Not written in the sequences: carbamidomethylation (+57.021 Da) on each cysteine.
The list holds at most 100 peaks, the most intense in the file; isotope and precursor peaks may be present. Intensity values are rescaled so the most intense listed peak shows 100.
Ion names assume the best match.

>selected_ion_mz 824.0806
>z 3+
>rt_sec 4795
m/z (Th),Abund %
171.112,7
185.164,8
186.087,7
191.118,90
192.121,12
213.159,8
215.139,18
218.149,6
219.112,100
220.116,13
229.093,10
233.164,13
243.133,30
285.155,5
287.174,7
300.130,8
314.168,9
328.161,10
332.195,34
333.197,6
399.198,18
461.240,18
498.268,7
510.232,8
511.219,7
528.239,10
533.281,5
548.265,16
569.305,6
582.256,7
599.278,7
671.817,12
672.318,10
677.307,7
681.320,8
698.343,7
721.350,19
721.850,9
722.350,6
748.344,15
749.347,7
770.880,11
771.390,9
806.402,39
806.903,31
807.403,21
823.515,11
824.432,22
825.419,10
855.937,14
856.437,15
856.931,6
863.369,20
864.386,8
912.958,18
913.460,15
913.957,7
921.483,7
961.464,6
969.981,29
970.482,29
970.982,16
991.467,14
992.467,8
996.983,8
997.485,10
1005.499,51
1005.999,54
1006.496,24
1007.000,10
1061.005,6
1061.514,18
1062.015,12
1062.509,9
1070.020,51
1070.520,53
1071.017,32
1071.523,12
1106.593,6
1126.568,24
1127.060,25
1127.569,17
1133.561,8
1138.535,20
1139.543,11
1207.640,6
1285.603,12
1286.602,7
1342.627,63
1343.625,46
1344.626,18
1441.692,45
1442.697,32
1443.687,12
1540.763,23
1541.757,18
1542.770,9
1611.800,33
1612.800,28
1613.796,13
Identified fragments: 218.149 y2 +AK | 548.265 y5 +SEN | 677.307 y6 +E | 748.344 y7 +A | 863.369 y8 +D | 991.467 y9 +K | 1138.535 y10 +F | 1285.603 y11 +F | 1342.627 y12 +G | 671.817 y12 2+ | 1441.692 y13 +V | 721.350 y13 2+ | 1540.763 y14 +V | 770.880 y14 2+ | 1611.800 y15 +A | 806.402 y15 2+ | 855.937 y16 2+ +V | 912.958 y17 2+ +N | 969.981 y18 2+ +N | 1126.568 y21 2+ +IEA | 219.112 b2 +AF | 332.195 b3 +I | 461.240 b4 +E | 1005.499 b19 2+ | 1070.020 b20 2+ +E | 961.464 y18-NH3 2+ | 996.983 b19-NH3 2+ | 1061.514 b20-NH3 2+ | 191.118 a2 | 171.112 internal VA | 186.087 internal AN | 215.139 internal IE-CO | 229.093 internal NN | 243.133 internal IE | 285.155 internal NVA | 300.130 internal ANN | 314.168 internal IEA | 328.161 internal NNV | 399.198 internal ANNV | 192.121 a2 iso1 | 220.116 b2 iso1 | 333.197 b3 iso1 | 672.318 y12 2+ iso1 | 721.850 y13 2+ iso1 | 722.350 y13 2+ iso2 | 749.347 y7 iso1 | 806.903 y15 2+ iso1 | 807.403 y15 2+ iso2 | 856.437 y16 2+ iso1 | 856.931 y16 2+ iso2 | 913.460 y17 2+ iso1 | 913.957 y17 2+ iso2 | 970.482 y18 2+ iso1 | 970.982 y18 2+ iso2 | 992.467 y9 iso1 | 997.485 b19-NH3 2+ iso1 | 1005.999 b19 2+ iso1 | 1006.496 b19 2+ iso2 | 1007.000 b19 2+ iso3 | 1062.015 b20-NH3 2+ iso1 | 1062.509 b20-NH3 2+ iso2 | 1070.520 b20 2+ iso1 | 1071.017 b20 2+ iso2 | 1071.523 b20 2+ iso3 | 1127.060 y21 2+ iso1 | 1127.569 y21 2+ iso2 | 1139.543 y10 iso1 | 1286.602 y11 iso1 | 1343.625 y12 iso1 | 1344.626 y12 iso2 | 1442.697 y13 iso1 | 1541.757 y14 iso1 | 1542.770 y14 iso2 | 1612.800 y15 iso1 | 1613.796 y15 iso2
Possible identities:
#1 AFIEANNVAVVGFFKDAESENAK 0.99
Precursor error: +1.0 ppm
Share of listed intensity explained: 88%
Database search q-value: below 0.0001
Protein: Protein disulfide-isomerase (100121753, A0A7M7G6G1)
Protein positions: 147-169
Neutral mass: 2469.220 Da

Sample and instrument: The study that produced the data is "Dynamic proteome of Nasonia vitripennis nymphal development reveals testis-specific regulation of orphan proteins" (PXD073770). organism=Nasonia vitripennis. For digestion, trypsin was used. Data were collected on Q Exactive HF.